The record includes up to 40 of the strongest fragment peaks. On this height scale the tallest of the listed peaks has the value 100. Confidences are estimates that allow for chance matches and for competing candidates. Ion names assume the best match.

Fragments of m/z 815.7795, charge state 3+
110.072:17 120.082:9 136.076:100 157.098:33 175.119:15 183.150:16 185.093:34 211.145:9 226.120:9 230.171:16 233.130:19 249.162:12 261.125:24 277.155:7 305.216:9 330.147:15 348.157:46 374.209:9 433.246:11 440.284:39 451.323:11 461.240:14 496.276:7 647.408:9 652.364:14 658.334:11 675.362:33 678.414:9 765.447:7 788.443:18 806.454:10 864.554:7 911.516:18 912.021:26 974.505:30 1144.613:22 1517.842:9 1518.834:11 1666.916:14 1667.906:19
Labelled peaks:
175.12 y1
675.36 y6
788.44 y7
974.51 y9
1144.61 y11
652.36 b3
765.45 b4
658.33 y6-17
374.21 internal PYL
120.08 imm(F)
136.08 imm(Y)
305.22 whole tag
Candidate: (+304.21)-SPYLYPLYGLGELPQGFAR
Match confidence: 90%
Other candidates: none found
Modified residues: a TMTpro tag on the N-terminus
Theoretical neutral mass: 2444.3065 Da
Share of listed intensity explained: 37%
Cleavages seen: 7 of 18
Stretches of unproven order: S1-Y3, Y5-Y8, G9-L10, G11-E12, P14-A18

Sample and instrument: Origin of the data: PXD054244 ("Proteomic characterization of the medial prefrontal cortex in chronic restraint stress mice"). The sample derives from Mus musculus. Conditions of this sample: material: medial prefrontal cortex. The proteins had been digested by trypsin. Spectra were acquired on Orbitrap Fusion Lumos.